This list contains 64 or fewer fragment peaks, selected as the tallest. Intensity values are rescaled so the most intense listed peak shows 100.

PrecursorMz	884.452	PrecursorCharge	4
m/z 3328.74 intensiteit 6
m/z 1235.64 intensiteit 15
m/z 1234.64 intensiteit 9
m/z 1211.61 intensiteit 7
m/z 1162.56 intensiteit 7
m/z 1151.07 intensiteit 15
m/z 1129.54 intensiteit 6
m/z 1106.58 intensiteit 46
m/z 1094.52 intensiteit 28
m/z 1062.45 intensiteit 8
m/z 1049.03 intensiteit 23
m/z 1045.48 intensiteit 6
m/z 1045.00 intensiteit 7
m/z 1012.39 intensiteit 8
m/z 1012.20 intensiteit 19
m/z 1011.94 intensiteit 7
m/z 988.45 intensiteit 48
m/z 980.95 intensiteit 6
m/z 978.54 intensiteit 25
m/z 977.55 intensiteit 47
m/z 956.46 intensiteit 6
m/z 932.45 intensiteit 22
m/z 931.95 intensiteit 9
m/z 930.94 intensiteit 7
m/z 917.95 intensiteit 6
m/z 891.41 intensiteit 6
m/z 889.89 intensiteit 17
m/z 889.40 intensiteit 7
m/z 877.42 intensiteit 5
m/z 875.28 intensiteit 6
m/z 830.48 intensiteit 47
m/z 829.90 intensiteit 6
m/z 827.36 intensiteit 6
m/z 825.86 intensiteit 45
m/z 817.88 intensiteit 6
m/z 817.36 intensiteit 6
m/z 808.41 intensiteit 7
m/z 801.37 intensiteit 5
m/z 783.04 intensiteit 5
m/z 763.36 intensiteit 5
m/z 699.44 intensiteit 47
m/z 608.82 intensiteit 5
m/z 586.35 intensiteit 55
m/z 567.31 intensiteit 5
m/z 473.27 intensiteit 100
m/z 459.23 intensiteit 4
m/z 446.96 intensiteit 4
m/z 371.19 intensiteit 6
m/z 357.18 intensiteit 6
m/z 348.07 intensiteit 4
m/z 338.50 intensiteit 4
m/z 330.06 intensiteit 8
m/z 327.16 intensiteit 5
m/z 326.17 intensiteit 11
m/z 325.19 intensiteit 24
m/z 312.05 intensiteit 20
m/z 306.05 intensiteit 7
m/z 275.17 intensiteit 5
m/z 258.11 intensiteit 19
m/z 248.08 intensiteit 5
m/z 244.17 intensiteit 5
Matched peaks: y3 = 275.17, y5 = 473.27, y6 = 586.35, y7 = 699.44, y8 = 830.48, y9 = 977.55, y10 = 1106.58, y11 = 1234.64, b18^2+ = 931.95, b21^2+ = 1094.52, b22^2+ = 1151.07, y11-H2O^2+ = 608.82, b16-H2O^2+ = 808.41, internal QE = 258.11, internal NPI = 325.19, internal PTGA = 327.16, internal DIQ = 357.18, internal IQE = 371.19
Putative peptide: VLPTPM(+15.99)MNIINGGAHADNPIDIQEFMILPTGAK - about even; alternatively VLPTPMM(+15.99)NIINGGAHADNPIDIQEFMILPTGAK - about even
These differ only in where the modification sits.
Protein match: Enolase (eno, B8GW68); Species: Caulobacter vibrioides; Precursor neutral mass: 3533.779 Da

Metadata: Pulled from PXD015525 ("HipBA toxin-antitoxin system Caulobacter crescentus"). Species of origin: Caulobacter vibrioides NA1000. Recorded for this sample: strain: NA1000; material: cells; genotype: wild type; time: exponential phase; medium: PYE; extract: SCX fraction, IMAC phosphopeptide enrichment. Protein digestion was performed with trypsin. These are HCD spectra acquired on Q Exactive.